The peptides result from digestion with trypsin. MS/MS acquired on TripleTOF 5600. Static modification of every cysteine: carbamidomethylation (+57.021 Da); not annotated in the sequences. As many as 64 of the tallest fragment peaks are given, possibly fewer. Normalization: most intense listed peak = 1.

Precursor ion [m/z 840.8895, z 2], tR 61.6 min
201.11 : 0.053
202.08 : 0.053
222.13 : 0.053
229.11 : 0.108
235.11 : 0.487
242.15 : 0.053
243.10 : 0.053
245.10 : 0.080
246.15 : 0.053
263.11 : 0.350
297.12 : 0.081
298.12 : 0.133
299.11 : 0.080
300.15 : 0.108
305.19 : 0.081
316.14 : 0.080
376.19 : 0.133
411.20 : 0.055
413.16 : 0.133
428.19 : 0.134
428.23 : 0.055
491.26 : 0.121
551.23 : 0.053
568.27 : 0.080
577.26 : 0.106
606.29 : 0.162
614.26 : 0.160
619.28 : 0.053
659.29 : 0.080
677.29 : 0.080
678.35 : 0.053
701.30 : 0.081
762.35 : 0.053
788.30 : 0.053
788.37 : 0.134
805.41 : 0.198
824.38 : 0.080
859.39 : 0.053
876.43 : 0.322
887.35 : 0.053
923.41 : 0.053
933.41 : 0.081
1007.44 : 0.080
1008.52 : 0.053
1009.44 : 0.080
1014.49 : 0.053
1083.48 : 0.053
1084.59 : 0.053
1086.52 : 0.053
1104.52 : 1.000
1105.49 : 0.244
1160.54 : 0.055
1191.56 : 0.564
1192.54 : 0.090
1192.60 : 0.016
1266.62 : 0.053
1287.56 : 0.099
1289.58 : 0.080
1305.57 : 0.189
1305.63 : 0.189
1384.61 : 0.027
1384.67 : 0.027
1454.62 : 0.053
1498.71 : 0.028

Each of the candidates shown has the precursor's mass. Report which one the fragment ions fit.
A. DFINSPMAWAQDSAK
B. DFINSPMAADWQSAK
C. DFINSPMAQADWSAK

C, which is DFINSPMAQADWSAK. Looking at matched b and y ions, we get 7 for A, 7 for B and 9 for C.

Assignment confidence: secure
Assignments:
a2	235.11
b2-H2O	245.10
b2	263.11
y3	305.19
b3	376.19
y4	491.26
b5	577.26
y5	606.29
y7-NH3	788.37
y7	805.41
y8-NH3	859.39
y8	876.43
y10-H2O	1086.52
y10	1104.52
y11	1191.56
y12-H2O	1287.56
y12	1305.57